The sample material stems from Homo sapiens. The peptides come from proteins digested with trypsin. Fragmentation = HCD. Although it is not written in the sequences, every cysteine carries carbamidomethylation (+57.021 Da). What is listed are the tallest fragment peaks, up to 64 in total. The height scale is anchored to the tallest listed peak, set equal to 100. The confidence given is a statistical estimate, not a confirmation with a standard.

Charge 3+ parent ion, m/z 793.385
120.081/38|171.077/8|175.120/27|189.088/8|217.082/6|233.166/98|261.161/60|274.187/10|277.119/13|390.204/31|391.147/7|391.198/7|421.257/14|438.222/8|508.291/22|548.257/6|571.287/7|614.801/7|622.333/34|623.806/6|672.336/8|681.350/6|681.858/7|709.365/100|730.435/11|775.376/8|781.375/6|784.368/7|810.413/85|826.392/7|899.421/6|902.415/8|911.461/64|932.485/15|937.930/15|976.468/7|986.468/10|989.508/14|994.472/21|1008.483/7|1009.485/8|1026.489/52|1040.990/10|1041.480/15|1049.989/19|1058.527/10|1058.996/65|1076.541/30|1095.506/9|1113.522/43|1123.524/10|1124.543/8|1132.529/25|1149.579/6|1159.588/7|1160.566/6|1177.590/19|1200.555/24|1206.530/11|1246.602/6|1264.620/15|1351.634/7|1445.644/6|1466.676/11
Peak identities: [(120.081, "immonium F"), (171.077, "internal-ST-H2O"), (175.120, "y1"), (189.088, "internal-ST"), (217.082, "internal-DT"), (274.187, "y2"), (391.147, "internal-TSSD"), (421.257, "y3"), (508.291, "y4"), (548.257, "y10-H2O^2"), (622.333, "y5"), (709.365, "y6"), (810.413, "y7"), (826.392, "b16-H2O^2"), (911.461, "y8"), (1008.483, "y9-H2O"), (1009.485, "y9-H2O+i"), (1026.489, "y9"), (1095.506, "y10-H2O"), (1113.522, "y10"), (1200.555, "y11"), (1445.644, "y14")]
Peptide candidates:
1. KNRFKGSDGSTSSDTTSNSFVR [0.99]
Chemical formula: C97H156N32O38
Share of listed intensity explained: 47%